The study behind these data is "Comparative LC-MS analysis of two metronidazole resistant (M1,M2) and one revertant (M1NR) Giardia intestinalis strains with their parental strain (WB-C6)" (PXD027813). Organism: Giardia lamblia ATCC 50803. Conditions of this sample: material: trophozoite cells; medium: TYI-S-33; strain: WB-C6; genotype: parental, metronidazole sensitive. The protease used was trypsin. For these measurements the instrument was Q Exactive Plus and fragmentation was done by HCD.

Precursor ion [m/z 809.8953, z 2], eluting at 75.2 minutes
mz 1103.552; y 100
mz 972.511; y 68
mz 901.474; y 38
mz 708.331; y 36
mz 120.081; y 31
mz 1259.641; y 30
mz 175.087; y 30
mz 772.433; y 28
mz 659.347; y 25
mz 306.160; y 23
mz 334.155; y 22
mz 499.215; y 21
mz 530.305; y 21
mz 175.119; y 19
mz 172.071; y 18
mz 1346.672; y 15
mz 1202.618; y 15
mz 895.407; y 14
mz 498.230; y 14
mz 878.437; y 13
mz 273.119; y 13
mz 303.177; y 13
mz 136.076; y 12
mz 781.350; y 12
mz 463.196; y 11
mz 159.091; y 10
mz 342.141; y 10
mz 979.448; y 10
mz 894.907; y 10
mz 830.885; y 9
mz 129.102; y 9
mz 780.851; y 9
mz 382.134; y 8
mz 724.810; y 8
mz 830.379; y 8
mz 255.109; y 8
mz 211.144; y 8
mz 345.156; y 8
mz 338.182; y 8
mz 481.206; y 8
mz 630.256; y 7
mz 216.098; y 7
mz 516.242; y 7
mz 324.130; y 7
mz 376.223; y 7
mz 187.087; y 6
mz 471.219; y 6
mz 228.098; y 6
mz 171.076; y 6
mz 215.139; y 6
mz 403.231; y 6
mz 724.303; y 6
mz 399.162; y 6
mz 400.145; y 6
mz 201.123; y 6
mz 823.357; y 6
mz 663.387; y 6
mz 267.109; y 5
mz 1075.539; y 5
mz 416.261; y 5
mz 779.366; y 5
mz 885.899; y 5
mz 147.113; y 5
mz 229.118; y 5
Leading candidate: GNTSGVMAEIENIQR (high, 99%)
Elemental formula: C65H111N21O25S; Precursor mass error: -1.2 ppm; Protein: Median body protein (GL50803_0016343, A8BER9); Species: Giardia intestinalis
Ion assignments: {"172.071": "b_2", "175.119": "y_1", "216.098": "internal-NT", "255.109": "b_3-H2O", "273.119": "b_3", "303.177": "y_2", "342.141": "b_4-H2O", "399.162": "b_5-H2O", "400.145": "b_5-NH3", "416.261": "y_3", "498.230": "b_6-H2O", "499.215": "b_6-NH3", "516.242": "b_6", "530.305": "y_4", "630.256": "b_7-NH3", "659.347": "y_5", "772.433": "y_6", "901.474": "y_7", "972.511": "y_8", "1103.552": "y_9", "1202.618": "y_10", "1259.641": "y_11", "1346.672": "y_12"}